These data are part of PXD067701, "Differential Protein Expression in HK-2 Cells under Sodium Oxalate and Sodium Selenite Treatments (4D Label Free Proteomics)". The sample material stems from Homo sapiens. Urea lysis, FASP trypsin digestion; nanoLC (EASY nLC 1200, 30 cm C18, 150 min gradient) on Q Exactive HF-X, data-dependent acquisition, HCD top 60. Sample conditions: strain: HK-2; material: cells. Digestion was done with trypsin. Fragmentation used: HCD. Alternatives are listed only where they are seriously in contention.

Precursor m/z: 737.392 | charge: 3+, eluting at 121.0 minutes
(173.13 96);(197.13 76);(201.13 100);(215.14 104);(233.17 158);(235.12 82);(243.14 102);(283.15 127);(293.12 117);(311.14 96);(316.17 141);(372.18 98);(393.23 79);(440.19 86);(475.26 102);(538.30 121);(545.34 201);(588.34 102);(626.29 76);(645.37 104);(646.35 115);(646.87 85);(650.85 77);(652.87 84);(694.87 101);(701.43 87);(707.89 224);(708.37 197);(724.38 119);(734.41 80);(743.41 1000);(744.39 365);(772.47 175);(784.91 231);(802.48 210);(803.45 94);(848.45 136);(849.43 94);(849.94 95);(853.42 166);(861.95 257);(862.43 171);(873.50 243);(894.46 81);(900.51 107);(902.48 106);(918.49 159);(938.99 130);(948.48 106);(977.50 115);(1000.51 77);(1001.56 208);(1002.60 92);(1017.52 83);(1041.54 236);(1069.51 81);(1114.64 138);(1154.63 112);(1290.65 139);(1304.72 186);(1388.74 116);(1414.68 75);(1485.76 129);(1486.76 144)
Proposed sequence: VSFYEVPPHLFAVADTVYR (0.99)
Chemical formula: C106H152N24O28
Calculated monoisotopic mass: 2209.1208 Da
Cleavages seen: 10 of 18
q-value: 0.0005
Taxon: Homo sapiens
Observed mass: 2209.154 Da
Cleavage: one end was not made by the enzyme
Labelled peaks: b3-H2O+ = 316.17, y4+ = 538.30, b5+ = 626.29, y11++ = 646.35, y12++ = 694.87, y6+ = 724.38, y13++ = 743.41, y15-H2O++ = 848.45, y8+ = 894.46, y16++ = 938.99, y9+ = 1041.54, y10+ = 1154.63, y12+ = 1388.74, b13+ = 1486.76